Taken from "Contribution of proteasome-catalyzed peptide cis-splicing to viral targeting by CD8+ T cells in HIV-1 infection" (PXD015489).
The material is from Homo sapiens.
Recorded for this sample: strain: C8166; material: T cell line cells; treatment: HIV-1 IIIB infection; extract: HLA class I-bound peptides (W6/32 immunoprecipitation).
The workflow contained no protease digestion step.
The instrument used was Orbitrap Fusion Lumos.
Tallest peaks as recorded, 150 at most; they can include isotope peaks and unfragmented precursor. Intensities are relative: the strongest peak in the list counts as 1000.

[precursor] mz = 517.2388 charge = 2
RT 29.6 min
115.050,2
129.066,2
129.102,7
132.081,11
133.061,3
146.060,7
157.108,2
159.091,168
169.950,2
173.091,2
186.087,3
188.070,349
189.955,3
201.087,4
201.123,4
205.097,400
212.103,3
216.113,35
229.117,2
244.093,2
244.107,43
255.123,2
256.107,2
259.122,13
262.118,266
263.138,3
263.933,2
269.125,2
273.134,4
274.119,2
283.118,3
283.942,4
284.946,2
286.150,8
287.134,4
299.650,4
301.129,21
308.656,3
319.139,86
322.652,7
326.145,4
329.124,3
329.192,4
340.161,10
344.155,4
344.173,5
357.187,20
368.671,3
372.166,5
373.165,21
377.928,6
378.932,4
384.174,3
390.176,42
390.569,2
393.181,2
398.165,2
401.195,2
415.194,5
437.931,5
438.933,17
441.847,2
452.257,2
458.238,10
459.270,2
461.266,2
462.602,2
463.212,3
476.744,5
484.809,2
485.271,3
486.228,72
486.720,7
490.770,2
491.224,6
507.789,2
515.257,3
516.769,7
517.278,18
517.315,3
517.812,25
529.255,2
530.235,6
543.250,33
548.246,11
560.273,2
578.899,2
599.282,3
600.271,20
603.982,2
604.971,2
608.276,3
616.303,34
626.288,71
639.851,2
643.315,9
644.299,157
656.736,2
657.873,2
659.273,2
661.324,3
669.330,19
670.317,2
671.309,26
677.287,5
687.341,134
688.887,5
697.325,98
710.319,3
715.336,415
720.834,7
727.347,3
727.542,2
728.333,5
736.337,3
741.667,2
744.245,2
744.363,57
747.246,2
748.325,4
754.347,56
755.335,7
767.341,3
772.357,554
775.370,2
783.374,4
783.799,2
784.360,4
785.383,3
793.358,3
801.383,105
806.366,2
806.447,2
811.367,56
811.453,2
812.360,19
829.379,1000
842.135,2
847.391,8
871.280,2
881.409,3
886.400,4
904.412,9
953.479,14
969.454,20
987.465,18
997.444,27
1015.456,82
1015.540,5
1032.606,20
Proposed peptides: {"REAEGTAGGW": 0.99}
Chemical formula: C43H64N14O16
Mass error: +0.6 ppm
Explained intensity: 79%
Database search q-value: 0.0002
Protein: Immediate early response gene 5 protein (IER5, Q5VY09)
Organism: Homo sapiens
Observed mass: 1032.463 Da
Identified fragments:
m/z 205.097: y1
m/z 262.118: y2
m/z 319.139: y3
m/z 390.176: y4
m/z 491.224: y5
m/z 548.246: y6
m/z 677.287: y7
m/z 748.325: y8
m/z 286.150: b2
m/z 357.187: b3
m/z 486.228: b4
m/z 543.250: b5
m/z 644.299: b6
m/z 322.652: b6 2+
m/z 715.336: b7
m/z 772.357: b8
m/z 829.379: b9
m/z 415.194: b9 2+
m/z 244.107: y2-H2O
m/z 301.129: y3-H2O
m/z 372.166: y4-H2O
m/z 530.235: y6-H2O
m/z 659.273: y7-H2O
m/z 269.125: b2-NH3
m/z 340.161: b3-NH3
m/z 626.288: b6-H2O
m/z 697.325: b7-H2O
m/z 754.347: b8-H2O
m/z 755.335: b8-NH3
m/z 811.367: b9-H2O
m/z 329.192: a3
m/z 458.238: a4
m/z 515.257: a5
m/z 616.303: a6
m/z 687.341: a7
m/z 744.363: a8
m/z 801.383: a9
m/z 115.050: internal-GG
m/z 129.066: internal-AG
m/z 173.091: internal-TA
m/z 186.087: internal-AGG
m/z 201.087: internal-EA
m/z 287.134: internal-GTAG
m/z 159.091: imm W